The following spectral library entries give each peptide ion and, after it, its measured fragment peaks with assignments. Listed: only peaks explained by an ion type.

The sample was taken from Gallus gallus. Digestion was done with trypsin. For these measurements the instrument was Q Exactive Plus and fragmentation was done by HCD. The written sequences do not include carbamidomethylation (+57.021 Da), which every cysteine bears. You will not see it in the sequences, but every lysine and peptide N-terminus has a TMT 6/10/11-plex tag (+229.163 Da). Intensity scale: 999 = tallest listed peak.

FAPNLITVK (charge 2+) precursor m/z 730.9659
120.081 : 29 imm(F)
212.102 : 126 internal PN
230.170 : 999 intact tag
283.140 : 37 internal APN
325.185 : 202 internal PNL
349.242 : 330 a_1
376.275 : 641 y_1
377.238 : 885 b_1
396.224 : 81 internal APNL
420.279 : 261 a_2
438.269 : 48 internal PNLI
448.274 : 958 b_2
475.342 : 224 y_2
576.390 : 649 y_3
638.384 : 26 internal PNLITV
659.369 : 213 b_4
689.473 : 249 y_4
721.956 : 56 precursor-H2O(2+)
722.447 : 120 precursor-NH3(2+)
744.458 : 138 a_5
772.453 : 321 b_5
802.558 : 92 y_5
885.533 : 255 b_6
899.568 : 40 y_6-NH3
916.601 : 71 y_6
968.568 : 78 b_7-H2O
986.590 : 123 b_7
1013.654 : 634 y_7
1067.645 : 38 b_8-H2O
1084.692 : 241 y_8
Probability correct: 99%

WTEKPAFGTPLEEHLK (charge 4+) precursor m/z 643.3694
102.055 : 127 imm(E)
110.071 : 821 imm(H)
120.081 : 96 imm(F)
169.097 : 54 internal PA
183.149 : 140 internal PL-CO
211.143 : 112 internal PL
223.154 : 58 internal HL-CO
230.169 : 522 intact tag
249.097 : 102 internal EH-H2O
251.149 : 59 internal HL
267.107 : 77 internal EH
313.712 : 334 y_3(2+)
340.186 : 116 internal PLE
369.228 : 101 y_4-H2O(2+)
376.274 : 999 y_1
378.234 : 75 y_4(2+)
433.750 : 55 y_5-H2O(2+)
469.227 : 48 internal PLEE
489.358 : 895 y_2
502.301 : 385 b_4(2+)
547.821 : 144 y_7(2+)
586.346 : 314 b_6(2+)
626.417 : 323 y_3
638.864 : 41 precursor-H2O(4+)
639.112 : 81 precursor-NH3(4+)
639.366 : 68 precursor-NH3(4+) isotope
646.339 : 68 b_3
659.881 : 199 b_7(2+)
688.390 : 424 b_8(2+)
729.909 : 288 b_9-H2O(2+)
738.913 : 734 b_9(2+)
755.460 : 154 y_4
778.433 : 118 b_10-H2O(2+)
843.981 : 215 b_11(2+)
866.484 : 51 y_5-H2O
884.501 : 131 y_5
908.501 : 256 b_12(2+)
973.024 : 200 b_13(2+)
997.579 : 48 y_6
1003.592 : 62 b_4
Probability correct: 99%

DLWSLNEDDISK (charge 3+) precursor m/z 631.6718
102.055 : 44 imm(E)
159.091 : 33 imm(W)
173.128 : 48 internal SL-CO
201.123 : 91 internal SL
216.097 : 31 internal NE-CO
226.081 : 44 internal NE-H2O
228.133 : 36 internal LN
230.170 : 200 intact tag
231.060 : 25 internal DD
244.092 : 82 internal NE
342.092 : 55 internal EDD-H2O
345.197 : 152 b_1
359.117 : 21 internal NED
360.103 : 21 internal EDD
376.275 : 269 y_1
430.284 : 44 a_2
458.280 : 187 b_2
463.306 : 999 y_2
576.390 : 184 y_3
616.360 : 60 a_3
644.359 : 249 b_3
691.418 : 133 y_4
703.393 : 46 a_4
713.381 : 237 b_4-H2O
731.391 : 388 b_4
806.440 : 129 y_5
826.463 : 70 b_5-H2O
844.471 : 117 b_5
917.463 : 27 y_6-H2O
935.489 : 27 y_6
958.513 : 82 b_6
1087.561 : 23 b_7
1202.576 : 27 b_8
1300.578 : 25 b_9-NH3
1317.607 : 96 b_9
Probability correct: 99%

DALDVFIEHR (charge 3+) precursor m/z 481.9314
110.071 : 90 imm(H)
112.087 : 13 imm(R-NH3)
120.081 : 615 imm(F)
156.592 : 14 y_2(2+)
157.108 : 13 y_1-H2O
158.092 : 29 y_1-NH3
175.118 : 230 y_1
212.108 : 13 y_3-H2O(2+)
219.149 : 20 internal VF-CO
230.170 : 33 intact tag
247.144 : 11 internal VF
249.098 : 49 internal EH-H2O
267.108 : 31 internal EH
277.655 : 33 y_4(2+)
294.167 : 32 y_2-H2O
295.150 : 52 y_2-NH3
312.177 : 349 y_2
345.196 : 96 b_1
351.190 : 22 y_5(2+)
380.191 : 15 internal IEH
388.238 : 59 a_2
416.233 : 240 b_2
423.207 : 39 y_3-H2O
424.191 : 28 y_3-NH3
441.219 : 252 y_3
501.323 : 31 a_3
529.317 : 163 b_3
537.279 : 16 y_4-NH3
554.303 : 275 y_4
644.343 : 999 b_4
684.343 : 23 y_5-NH3
701.371 : 241 y_5
715.415 : 32 a_5
743.411 : 208 b_5
800.437 : 31 y_6
862.481 : 14 a_6
890.477 : 56 b_6
915.469 : 22 y_7
Probability correct: 99%

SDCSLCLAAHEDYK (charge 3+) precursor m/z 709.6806
110.071 : 999 imm(H)
133.043 : 311 imm(C(cam))
181.108 : 57 internal AH-CO
209.103 : 117 internal AH
230.170 : 334 intact tag
239.114 : 38 internal HE-CO
246.127 : 48 internal LC-CO
249.098 : 52 internal HE-H2O
267.108 : 89 internal HE
274.121 : 44 internal LC
280.141 : 44 internal AAH
364.123 : 38 internal HED-H2O
376.275 : 234 y_1
382.134 : 50 internal HED
432.228 : 135 b_2
460.737 : 414 y_5(2+)
487.743 : 70 y_6-NH3(2+)
496.254 : 106 y_6(2+)
531.774 : 52 y_7(2+)
539.338 : 647 y_2
592.254 : 87 b_3
654.364 : 506 y_3
672.812 : 46 b_10(2+)
679.287 : 291 b_4
703.672 : 77 precursor-H2O(3+)
737.332 : 53 b_11(2+)
764.383 : 120 a_5
765.403 : 109 y_4-H2O
774.360 : 63 b_5-H2O
783.407 : 686 y_4
792.375 : 485 b_5
794.851 : 118 b_12(2+)
920.467 : 332 y_5
952.404 : 517 b_6
991.500 : 218 y_6
1062.539 : 176 y_7
1065.488 : 253 b_7
1136.524 : 382 b_8
1207.562 : 403 b_9
Probability correct: 99%